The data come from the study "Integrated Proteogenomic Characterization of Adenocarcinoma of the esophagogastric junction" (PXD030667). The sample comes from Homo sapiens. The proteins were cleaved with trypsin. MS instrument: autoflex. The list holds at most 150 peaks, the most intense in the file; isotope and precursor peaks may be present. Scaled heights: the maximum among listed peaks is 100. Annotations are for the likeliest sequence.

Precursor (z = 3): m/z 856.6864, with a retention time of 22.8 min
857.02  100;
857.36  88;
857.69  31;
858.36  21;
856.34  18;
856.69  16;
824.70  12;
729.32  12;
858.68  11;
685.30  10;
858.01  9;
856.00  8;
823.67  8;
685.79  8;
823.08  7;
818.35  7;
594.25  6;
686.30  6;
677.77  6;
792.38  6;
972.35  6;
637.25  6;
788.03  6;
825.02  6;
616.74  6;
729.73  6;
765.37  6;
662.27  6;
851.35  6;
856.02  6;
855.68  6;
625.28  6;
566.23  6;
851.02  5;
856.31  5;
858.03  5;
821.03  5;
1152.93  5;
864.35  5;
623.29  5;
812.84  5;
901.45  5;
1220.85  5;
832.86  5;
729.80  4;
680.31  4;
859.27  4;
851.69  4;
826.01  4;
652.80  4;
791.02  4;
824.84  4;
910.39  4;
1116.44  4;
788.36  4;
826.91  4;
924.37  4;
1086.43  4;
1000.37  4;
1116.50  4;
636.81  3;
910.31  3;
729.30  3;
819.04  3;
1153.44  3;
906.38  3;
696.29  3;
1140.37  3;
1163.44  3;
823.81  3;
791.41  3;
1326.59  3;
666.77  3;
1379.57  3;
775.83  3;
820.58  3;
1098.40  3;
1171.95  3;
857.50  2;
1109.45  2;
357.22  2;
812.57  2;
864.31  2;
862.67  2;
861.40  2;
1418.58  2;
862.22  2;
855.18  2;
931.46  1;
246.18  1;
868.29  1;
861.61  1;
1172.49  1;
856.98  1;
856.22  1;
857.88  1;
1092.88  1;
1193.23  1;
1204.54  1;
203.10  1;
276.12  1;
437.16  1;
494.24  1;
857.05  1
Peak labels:
m/z 246.18: y2+
m/z 864.31: y14++
m/z 972.35: y16++
m/z 1171.95: y20++
m/z 623.29: b12++
m/z 680.31: b13++
m/z 1163.44: y20-NH3++
m/z 1152.93: b20-H2O++
m/z 851.02: parent-NH3+++
m/z 851.35: parent-NH3+++ 13C
m/z 851.69: parent-NH3+++ 13C2
Best candidate: KPDGVKESTESSNT[Phospho]T[Phospho]IEDEDVK
Assignment confidence: unlikely, 25%
Runners-up: YSENISRQTSETADNDNASSFTM, unlikely, 20%
Different peptides fit this precursor.
Measured neutral mass: 2567.037 Da